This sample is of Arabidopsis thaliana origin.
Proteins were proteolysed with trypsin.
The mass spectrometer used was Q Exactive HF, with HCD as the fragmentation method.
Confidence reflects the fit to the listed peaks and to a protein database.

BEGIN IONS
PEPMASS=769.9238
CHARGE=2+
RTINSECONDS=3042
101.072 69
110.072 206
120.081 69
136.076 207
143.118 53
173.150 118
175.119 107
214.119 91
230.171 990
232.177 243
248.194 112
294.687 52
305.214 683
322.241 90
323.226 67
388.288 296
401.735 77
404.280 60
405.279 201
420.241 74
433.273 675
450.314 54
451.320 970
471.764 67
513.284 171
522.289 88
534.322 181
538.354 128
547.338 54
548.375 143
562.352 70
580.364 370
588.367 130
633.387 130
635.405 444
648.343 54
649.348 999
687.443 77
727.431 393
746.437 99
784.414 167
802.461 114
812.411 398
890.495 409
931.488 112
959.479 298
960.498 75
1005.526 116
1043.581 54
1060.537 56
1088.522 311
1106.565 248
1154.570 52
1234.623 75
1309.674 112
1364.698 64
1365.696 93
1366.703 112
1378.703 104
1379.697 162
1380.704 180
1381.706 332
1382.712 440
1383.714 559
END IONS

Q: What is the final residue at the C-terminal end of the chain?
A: Lysine, i.e. K.

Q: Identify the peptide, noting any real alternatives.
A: (tmtpro)-QTDYFEK(tmtpro)
Chance of being right: 99%

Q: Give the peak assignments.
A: imm(Q) (101.072), imm(F) (120.081), imm(Y) (136.076), whole tag (305.214), a1 (405.279), b1 (433.273), y1 (451.320), b2 (534.322), y2-H2O (562.352), y2 (580.364), b3 (649.348), y3 (727.431), a4 (784.414), b4 (812.411), y4 (890.495), a5 (931.488), b5 (959.479), y5 (1005.526), b6 (1088.522), y6 (1106.565)

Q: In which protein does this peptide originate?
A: Single-stranded DNA-binding protein WHY1, chloroplastic (WHY1, Q9M9S3), residues 55 to 61; number of other genes with the same peptide: 2.

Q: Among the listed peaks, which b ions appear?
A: b1, b2, b3, b4, b5 and b6.

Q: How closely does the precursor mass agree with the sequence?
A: Using the theoretical m/z of 769.9210, one obtains an error of +3.7 ppm.